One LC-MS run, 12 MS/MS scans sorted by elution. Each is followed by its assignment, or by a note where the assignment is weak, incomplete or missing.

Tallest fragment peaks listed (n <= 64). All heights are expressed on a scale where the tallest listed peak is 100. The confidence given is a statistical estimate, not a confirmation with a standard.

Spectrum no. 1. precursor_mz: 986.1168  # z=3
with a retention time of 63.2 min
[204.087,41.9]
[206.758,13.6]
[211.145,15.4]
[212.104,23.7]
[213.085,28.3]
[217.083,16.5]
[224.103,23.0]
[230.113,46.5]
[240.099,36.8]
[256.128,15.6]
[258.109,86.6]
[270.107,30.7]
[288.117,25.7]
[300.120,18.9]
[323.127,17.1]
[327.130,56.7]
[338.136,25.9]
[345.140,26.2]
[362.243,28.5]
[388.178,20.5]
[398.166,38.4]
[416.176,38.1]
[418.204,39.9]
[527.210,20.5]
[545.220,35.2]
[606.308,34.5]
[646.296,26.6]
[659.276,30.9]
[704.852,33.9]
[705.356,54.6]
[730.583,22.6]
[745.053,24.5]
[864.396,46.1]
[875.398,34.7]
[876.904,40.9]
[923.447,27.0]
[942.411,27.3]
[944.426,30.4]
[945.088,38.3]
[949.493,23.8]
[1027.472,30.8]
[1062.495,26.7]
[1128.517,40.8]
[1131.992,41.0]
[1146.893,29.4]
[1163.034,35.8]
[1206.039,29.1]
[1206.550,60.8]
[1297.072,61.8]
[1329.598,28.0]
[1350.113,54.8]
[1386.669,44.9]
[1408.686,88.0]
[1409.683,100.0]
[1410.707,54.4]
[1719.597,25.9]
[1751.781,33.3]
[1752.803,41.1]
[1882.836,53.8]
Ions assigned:
* 362.243 = y3 +SKK
* 606.308 = y5 +DE
* 949.493 = y8 +ETI
* 1409.683 = y12
* 705.356 = y12^2+
* 1752.803 = y15 +NND
* 876.904 = y15^2+
* 942.411 = y16^2+ +M
* 1163.034 = y21^2+
* 1206.550 = y22^2+ +S
* 1350.113 = y25^2+ +SAE
* 258.109 = b3 +GAE
* 345.140 = b4 +S
* 416.176 = b5 +A
* 545.220 = b6 +E
* 240.099 = b3-18
* 327.130 = b4-18
* 398.166 = b5-18
* 527.210 = b6-18
* 230.113 = a3
* 213.085 = internal DP
* 217.083 = internal ES
Plausible peptides:
1. GAESAESADAAIMNNDPN[Deamidated]FTETIDESKK	0.40
2. GAESAESADAAIMNN[Deamidated]DPNFTETIDESKK	0.25
3. GAESAESADAAIMN[Deamidated]NDPNFTETIDESKK	0.25
The fragments leave the site open.

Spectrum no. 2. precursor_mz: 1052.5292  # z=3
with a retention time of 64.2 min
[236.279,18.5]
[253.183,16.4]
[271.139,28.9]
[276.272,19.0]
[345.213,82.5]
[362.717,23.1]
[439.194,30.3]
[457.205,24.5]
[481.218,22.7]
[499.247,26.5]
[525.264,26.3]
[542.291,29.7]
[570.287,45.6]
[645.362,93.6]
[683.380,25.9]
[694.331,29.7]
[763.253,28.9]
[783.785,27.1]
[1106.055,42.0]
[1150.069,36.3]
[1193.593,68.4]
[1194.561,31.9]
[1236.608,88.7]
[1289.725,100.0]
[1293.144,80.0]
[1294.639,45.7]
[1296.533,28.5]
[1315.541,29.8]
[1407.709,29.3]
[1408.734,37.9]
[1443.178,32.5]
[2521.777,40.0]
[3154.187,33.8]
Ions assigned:
* 345.213 = y3 +PTK
* 1289.725 = y13
* 645.362 = y13^2+
* 1106.055 = y22^2+
* 1236.608 = y25^2+ +SSS
* 1293.144 = y26^2+ +L
* 271.139 = b4
* 457.205 = b6 +AD
* 570.287 = b7 +L
* 683.380 = b8 +L
* 439.194 = b6-18
* 542.291 = a7
Plausible peptides:
1. GAAAADLLSSSPESQHGGTQPPGGGQPLLQPTK as its M+1 isotope	0.55

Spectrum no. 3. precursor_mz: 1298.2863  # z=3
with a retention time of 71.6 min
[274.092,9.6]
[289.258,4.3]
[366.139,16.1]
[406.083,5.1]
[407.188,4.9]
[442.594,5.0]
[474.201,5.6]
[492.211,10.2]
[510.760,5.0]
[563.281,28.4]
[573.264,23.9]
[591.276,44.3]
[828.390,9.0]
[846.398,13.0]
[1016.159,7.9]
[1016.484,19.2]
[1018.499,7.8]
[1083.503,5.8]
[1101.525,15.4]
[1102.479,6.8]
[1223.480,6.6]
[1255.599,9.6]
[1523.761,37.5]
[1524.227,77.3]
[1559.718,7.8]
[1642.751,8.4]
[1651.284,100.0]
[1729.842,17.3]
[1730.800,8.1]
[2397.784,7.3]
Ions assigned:
* 1083.503 = y21^2+
* 1255.599 = y25^2+
* 1524.227 = y30^2+
* 1559.718 = y31^2+ +A
* 1729.842 = y35^2+
* 492.211 = b5
* 591.276 = b6 +V
* 846.398 = b9 +PSA
* 1642.751 = y33-18^2+
* 474.201 = b5-18
* 573.264 = b6-18
* 828.390 = b9-18
* 563.281 = a6
Plausible peptides:
1. SPSYGVPSAPPTLEGSAEEPFPGGGEGPRPGPSSEQLN[Deamidated]R	0.20
2. SPSYGVPSAPPTLEGSAEEPFPGGGEGPRPGPSSEQ[Deamidated]LNR	0.10
3. SPSYGVPSAPPTLEGSAEEPFPGGGEGPRPGPSSEQLNR as its M+1 isotope	0.10

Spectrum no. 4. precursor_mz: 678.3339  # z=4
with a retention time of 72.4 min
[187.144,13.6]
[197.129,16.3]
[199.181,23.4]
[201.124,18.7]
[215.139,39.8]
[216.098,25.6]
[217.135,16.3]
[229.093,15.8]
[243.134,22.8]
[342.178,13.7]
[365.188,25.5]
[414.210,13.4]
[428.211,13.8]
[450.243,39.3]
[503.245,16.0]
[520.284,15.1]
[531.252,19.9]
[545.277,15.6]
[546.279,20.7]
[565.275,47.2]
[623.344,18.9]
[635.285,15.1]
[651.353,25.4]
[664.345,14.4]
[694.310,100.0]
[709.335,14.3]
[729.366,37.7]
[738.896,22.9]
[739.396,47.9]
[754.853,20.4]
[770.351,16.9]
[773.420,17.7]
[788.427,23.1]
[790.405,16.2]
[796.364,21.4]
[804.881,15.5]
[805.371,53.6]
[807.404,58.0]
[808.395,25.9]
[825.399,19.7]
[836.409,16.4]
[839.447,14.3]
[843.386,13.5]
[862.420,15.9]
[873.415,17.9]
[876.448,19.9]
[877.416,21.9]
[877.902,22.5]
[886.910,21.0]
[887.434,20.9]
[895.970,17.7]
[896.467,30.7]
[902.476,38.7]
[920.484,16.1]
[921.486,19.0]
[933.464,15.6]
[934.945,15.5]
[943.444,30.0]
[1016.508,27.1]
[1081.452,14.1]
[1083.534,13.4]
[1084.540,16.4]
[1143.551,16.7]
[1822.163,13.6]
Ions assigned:
* 450.243 = y3 +QFR
* 565.275 = y4 +D
* 694.310 = y5 +E
* 807.404 = y6 +I
* 920.484 = y7 +L
* 1083.534 = y8 +Y
* 805.371 = y13^2+
* 862.420 = y14^2+ +N
* 873.415 = b7
* 902.476 = y7-18
* 796.364 = y13-18^2+
* 545.277 = b5-18
* 709.335 = b6-17
* 428.211 = b7-18^2+
* 754.853 = b13-17^2+
* 804.881 = b14-18^2+
* 886.910 = b15-17^2+
* 943.444 = b16-17^2+
* 546.279 = b5-18 iso1
* 921.486 = y7 iso1
* 1084.540 = y8 iso1
Plausible peptides:
1. QPLSHYFINSSHNTYLIEDQFR as its M+1 isotope	0.70
2. QPLSHYFIN[Deamidated]SSHNTYLIEDQFR	0.20
A deamidated peptide is hard to tell from a heavier isotope of the unmodified one.

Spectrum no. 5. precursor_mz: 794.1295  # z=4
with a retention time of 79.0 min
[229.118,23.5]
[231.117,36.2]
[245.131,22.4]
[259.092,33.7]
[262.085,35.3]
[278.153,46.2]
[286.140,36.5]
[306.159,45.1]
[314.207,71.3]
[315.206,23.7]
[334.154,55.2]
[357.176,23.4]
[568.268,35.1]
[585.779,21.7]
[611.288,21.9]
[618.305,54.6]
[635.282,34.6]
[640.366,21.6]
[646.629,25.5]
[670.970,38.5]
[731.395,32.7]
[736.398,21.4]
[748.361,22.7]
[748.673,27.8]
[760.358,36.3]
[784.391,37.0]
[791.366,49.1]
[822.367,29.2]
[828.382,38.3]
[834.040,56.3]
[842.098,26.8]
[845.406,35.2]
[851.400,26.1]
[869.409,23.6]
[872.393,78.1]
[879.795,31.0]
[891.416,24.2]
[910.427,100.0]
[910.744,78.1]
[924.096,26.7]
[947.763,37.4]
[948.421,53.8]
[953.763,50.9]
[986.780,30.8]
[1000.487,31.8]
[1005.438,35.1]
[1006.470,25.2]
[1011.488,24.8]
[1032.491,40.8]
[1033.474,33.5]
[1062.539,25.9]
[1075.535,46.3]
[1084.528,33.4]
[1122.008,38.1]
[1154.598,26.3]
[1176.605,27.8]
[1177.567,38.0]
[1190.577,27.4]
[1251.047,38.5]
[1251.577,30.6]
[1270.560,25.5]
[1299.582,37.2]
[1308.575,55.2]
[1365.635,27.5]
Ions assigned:
* 278.153 = y2 +MK
* 635.282 = y5 +NQD
* 748.361 = y6 +I
* 1122.008 = y19^2+
* 834.040 = y21^3+ +EQ
* 872.393 = y22^3+ +D
* 953.763 = y24^3+ +ML
* 986.780 = y25^3+ +V
* 314.207 = b3 +TLV
* 1299.582 = y22-17^2+
* 784.391 = b7-18
* 357.176 = internal QLD
Plausible peptides:
1. TLVMLDEQGEQLDRVEEGMNHINQDMK as its M+1 isotope	0.75
2. TLVMLDEQ[Deamidated]GEQLDRVEEGMNHINQDMK	0.10
A deamidated peptide is hard to tell from a heavier isotope of the unmodified one.

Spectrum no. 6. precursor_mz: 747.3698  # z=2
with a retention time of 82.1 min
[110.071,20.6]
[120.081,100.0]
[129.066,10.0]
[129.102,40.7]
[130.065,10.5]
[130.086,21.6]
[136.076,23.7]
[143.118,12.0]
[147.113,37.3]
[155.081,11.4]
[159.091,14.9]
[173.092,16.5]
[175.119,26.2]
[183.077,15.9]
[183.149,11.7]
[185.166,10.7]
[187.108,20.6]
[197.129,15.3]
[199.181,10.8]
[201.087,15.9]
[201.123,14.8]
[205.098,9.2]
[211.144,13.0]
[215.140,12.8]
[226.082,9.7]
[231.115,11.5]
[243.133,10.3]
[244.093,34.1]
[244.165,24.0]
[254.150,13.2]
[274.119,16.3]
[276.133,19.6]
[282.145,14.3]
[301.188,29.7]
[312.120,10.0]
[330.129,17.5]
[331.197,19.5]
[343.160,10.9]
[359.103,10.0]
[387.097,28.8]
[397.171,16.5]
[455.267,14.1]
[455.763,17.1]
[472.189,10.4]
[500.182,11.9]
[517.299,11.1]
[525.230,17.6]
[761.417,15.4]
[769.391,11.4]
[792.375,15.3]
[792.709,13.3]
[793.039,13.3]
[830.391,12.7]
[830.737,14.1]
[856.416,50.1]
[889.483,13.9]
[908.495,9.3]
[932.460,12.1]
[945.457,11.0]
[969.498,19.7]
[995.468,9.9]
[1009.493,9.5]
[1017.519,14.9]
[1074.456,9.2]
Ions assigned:
* 147.113 = y1 +K
* 244.165 = y2 +P
* 331.197 = y3 +S
* 769.391 = y7
* 856.416 = y8 +S
* 969.498 = y9 +I
* 525.230 = b5
* 129.102 = y1-18
* 130.086 = y1-17
* 183.077 = b2-17
* 282.145 = b3-17
* 397.171 = b4-17
* 120.081 = imm F
Plausible peptides:
1. QAVDQ[Ammonia-loss]ISSGFFSPK	0.40
2. Q[Ammonia-loss]AVDQISSGFFSPK	0.30
The fragments leave the site open.

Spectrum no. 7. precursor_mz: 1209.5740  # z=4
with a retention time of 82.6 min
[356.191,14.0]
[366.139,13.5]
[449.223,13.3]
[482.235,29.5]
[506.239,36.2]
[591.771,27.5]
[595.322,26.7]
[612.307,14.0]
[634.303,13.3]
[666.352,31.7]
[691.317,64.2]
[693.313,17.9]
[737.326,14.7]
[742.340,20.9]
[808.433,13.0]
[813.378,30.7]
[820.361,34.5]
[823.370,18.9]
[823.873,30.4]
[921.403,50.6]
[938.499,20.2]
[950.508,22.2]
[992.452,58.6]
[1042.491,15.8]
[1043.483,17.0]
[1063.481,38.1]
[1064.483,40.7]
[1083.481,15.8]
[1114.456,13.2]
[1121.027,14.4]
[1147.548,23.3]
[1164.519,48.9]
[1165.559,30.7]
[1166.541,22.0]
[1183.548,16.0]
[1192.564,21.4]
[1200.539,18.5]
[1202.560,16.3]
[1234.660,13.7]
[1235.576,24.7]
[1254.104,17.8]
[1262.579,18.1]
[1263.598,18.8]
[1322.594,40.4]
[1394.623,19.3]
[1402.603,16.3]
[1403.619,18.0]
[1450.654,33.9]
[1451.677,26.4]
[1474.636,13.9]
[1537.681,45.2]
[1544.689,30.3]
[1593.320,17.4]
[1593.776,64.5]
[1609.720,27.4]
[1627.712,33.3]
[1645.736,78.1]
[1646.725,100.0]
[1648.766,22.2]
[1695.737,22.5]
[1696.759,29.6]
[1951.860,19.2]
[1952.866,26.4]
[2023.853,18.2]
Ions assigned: no assignments
Plausible peptides: no peptide assigned

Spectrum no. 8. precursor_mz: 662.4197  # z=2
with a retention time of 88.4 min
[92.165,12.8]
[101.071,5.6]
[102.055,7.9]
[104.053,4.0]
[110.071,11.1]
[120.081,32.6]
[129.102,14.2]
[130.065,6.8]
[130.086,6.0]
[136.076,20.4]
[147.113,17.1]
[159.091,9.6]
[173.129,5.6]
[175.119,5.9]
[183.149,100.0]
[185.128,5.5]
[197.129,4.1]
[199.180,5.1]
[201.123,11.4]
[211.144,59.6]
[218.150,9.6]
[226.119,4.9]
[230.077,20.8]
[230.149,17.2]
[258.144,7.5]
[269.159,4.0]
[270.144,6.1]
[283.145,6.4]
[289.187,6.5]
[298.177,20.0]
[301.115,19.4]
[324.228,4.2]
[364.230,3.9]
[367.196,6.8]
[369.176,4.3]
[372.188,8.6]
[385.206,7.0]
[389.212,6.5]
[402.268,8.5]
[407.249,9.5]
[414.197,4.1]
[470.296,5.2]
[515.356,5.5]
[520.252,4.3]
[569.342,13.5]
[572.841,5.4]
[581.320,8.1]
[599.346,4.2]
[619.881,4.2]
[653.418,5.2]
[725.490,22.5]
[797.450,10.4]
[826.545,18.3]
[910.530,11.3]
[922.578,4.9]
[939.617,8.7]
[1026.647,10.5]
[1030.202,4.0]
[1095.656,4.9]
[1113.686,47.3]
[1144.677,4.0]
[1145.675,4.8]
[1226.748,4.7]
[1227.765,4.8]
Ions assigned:
* 147.113 = y1 +K
* 218.150 = y2 +A
* 289.187 = y3 +A
* 402.268 = y4 +L
* 515.356 = y5 +I
* 725.490 = y7 +PL
* 826.545 = y8 +T
* 939.617 = y9 +L
* 1026.647 = y10 +S
* 1113.686 = y11 +S
* 1226.748 = y12 +L
* 211.144 = b2 +PL
* 298.177 = b3 +S
* 385.206 = b4 +S
* 599.346 = b6 +LT
* 922.578 = b9 +PLI
* 129.102 = y1-18
* 130.086 = y1-17
* 201.123 = y2-17
* 1095.656 = y11-18
* 367.196 = b4-18
* 581.320 = b6-18
* 183.149 = a2
* 653.418 = precursor-18^2+
* 185.128 = internal LA
* 324.228 = internal PLI
Plausible peptides:
1. PLSSLTPLILAAK	0.50
2. PLSSLTPLIIAAK	0.50
These differ only by I and L, which have the same mass.

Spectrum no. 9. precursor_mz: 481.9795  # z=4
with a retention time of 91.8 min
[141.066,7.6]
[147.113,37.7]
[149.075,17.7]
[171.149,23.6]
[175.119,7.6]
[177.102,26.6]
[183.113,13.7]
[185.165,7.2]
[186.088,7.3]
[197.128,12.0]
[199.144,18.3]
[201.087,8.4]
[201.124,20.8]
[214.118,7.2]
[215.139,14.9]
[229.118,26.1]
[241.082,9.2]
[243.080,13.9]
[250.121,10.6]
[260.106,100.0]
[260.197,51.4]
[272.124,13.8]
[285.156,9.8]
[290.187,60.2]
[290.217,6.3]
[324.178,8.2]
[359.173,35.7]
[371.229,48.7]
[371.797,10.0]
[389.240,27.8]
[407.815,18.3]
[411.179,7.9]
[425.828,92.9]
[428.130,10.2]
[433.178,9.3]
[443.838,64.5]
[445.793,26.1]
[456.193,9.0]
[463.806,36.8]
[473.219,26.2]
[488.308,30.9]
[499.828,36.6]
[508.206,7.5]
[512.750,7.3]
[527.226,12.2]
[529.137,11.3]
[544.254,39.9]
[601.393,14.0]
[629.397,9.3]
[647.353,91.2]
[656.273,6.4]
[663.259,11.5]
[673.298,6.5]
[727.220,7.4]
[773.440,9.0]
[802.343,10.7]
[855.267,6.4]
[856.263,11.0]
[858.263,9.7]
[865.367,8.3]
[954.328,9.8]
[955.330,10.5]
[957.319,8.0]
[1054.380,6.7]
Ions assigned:
* 147.113 = y1 +K
* 260.197 = y2 +I
* 389.240 = y3 +E
* 488.308 = y4 +V
* 601.393 = y5 +L
* 773.440 = y7 +GD
* 260.106 = b2 +MQ
* 359.173 = b3 +V
* 473.219 = b4 +N
* 544.254 = b5 +A
* 673.298 = b6 +E
* 954.328 = b8 +E[Cation:Fe]V
* 371.229 = y3-18
* 243.080 = b2-17
* 456.193 = b4-17
* 527.226 = b5-17
* 656.273 = b6-17
* 272.124 = internal VGD
* 285.156 = internal VNA
* 955.330 = b8 iso1
Plausible peptides:
1. MQVNAEEVVVGDLVEIK plus an iron(III) ion in place of three protons (+52.911 Da), site not determined	0.90

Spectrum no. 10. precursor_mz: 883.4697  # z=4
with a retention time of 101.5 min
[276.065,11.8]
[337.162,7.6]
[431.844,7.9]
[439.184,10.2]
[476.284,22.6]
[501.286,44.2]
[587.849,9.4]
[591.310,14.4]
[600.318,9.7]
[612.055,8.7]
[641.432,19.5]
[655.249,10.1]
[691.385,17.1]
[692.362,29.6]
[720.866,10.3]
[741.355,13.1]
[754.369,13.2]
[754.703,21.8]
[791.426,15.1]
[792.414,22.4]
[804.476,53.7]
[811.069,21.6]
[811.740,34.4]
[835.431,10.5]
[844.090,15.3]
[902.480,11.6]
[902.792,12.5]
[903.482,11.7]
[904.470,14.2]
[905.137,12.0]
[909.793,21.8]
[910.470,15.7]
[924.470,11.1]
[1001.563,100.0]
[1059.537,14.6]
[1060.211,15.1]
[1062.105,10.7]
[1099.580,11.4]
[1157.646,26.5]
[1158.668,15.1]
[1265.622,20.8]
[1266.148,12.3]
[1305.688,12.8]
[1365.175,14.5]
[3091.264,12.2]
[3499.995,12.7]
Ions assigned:
* 476.284 = y4
* 591.310 = y5 +D
* 692.362 = y6 +T
* 791.426 = y7 +V
* 1001.563 = y9 +PI
* 501.286 = y9^2+
* 1157.646 = y11 +GV
* 909.793 = y25^3+
* 1059.537 = y29^3+
* 691.385 = b6
* 804.476 = b7 +I
* 904.470 = b16^2+
* 754.369 = b20^3+
* 811.069 = b22^3+ +LG
* 1265.622 = b23^2+ +V
* 844.090 = b23^3+
* 337.162 = internal QHA
* 754.703 = b20^3+ iso1
Plausible peptides:
1. LIQHAQIPPEDSEIITNMAHLGVPIVTDSTLR plus a sodium ion in place of a proton (+21.982 Da), site not determined	0.40

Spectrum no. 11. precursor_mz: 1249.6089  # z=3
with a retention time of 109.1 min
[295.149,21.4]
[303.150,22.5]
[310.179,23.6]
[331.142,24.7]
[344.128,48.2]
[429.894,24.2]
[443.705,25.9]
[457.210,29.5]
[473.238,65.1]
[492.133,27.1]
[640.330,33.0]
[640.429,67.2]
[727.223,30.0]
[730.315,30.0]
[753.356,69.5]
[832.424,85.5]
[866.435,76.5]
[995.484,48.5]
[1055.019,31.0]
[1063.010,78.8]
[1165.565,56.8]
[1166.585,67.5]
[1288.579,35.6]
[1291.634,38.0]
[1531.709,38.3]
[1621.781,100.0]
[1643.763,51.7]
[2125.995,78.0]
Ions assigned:
* 310.179 = y2 +YK
* 473.238 = y3 +Y
* 832.424 = y6 +PYV
* 995.484 = y7 +Y
* 1063.010 = y17^2+
* 753.356 = b8
* 866.435 = b9 +I
* 1165.565 = b12 +IDA
* 1621.781 = b16
* 344.128 = internal PMD
* 457.210 = internal PMDI
Plausible peptides:
1. HLDSSAAAIIDAPMDIPGLNLSQQEYYPYVYYK as its M+1 isotope	0.40
2. HLDSSAAAIIDAPMDIPGLN[Deamidated]LSQQEYYPYVYYK	0.25
3. HLDSSAAAIIDAPMDIPGLNLSQ[Deamidated]QEYYPYVYYK	0.10
4. HLDSSAAAIIDAPMDIPGLNLSQQ[Deamidated]EYYPYVYYK	0.10

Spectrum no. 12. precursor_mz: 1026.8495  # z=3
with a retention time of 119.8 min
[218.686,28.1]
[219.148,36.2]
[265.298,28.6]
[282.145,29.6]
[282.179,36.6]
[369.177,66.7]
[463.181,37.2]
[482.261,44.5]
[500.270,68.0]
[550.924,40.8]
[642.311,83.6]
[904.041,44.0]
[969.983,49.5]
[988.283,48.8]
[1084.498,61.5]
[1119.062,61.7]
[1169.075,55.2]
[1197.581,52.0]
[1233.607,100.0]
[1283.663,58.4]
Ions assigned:
* 642.311 = y5
* 1084.498 = y11
* 1197.581 = y12 +L
* 969.983 = y20^2+
* 1169.075 = y24^2+
* 1233.607 = y25^2+ +E
* 500.270 = b5
* 369.177 = b4-18
* 482.261 = b5-18
Plausible peptides:
1. GDITLLEVDAIVNAAN[Deamidated]ASLLGGGGVDGC[Carbamidomethyl]IHR	0.25
2. GDITLLEVDAIVN[Deamidated]AANASLLGGGGVDGC[Carbamidomethyl]IHR	0.25
The fragments leave the site open.

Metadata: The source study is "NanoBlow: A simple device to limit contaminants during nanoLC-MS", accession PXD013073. Organism: Mus musculus. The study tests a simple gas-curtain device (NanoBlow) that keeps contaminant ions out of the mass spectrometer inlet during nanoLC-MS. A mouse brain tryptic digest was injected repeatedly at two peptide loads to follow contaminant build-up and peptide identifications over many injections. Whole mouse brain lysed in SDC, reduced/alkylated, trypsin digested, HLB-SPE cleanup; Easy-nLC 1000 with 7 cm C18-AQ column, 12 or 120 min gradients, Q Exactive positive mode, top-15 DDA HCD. Digestion: trypsin. Instrument: Q Exactive (fragmentation by HCD).